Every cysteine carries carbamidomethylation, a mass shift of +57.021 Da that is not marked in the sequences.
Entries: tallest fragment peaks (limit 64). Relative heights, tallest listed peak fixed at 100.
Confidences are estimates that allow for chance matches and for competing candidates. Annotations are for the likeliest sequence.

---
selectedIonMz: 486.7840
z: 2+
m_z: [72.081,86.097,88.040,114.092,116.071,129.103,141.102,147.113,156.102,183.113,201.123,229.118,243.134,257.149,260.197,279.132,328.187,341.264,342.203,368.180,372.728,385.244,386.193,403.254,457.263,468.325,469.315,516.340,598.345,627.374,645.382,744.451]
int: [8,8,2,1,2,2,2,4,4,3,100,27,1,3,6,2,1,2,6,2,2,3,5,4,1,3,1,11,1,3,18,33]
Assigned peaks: 147.113 (y_1), 260.197 (y_2), 403.254 (y_3), 516.340 (y_4), 645.382 (y_5), 744.451 (y_6), 372.728 (y_6^2+), 229.118 (b_2), 328.187 (b_3), 129.103 (y_1-H2O), 385.244 (y_3-H2O), 627.374 (y_5-H2O), 88.040 (a_1), 201.123 (a_2), 243.134 (internal-EL), 257.149 (internal-LE[Methyl]), 342.203 (internal-IVE), 368.180 (internal-ELE[Methyl]-H2O), 386.193 (internal-ELE[Methyl]), 72.081 (imm(V)), 86.097 (imm(L/I))
Candidates:
* DIVELE[Methyl]LK - 90%
Modifications: methylation on E6; Formula: C44H77N9O15; Theoretical neutral mass: 971.5539 Da; Error: -0.5 ppm; Matched intensity: 92%; Bonds covered: 6 of 7; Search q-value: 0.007; Measured neutral mass: 971.553 Da

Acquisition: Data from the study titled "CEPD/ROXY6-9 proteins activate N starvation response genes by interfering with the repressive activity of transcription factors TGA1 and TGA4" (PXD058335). This sample is of Arabidopsis thaliana origin. The enzyme used for digestion was trypsin. Instrument for these spectra: Q Exactive HF. These are deconvoluted peaks, so an ion of higher charge, the precursor included, can appear at its 1+ m/z.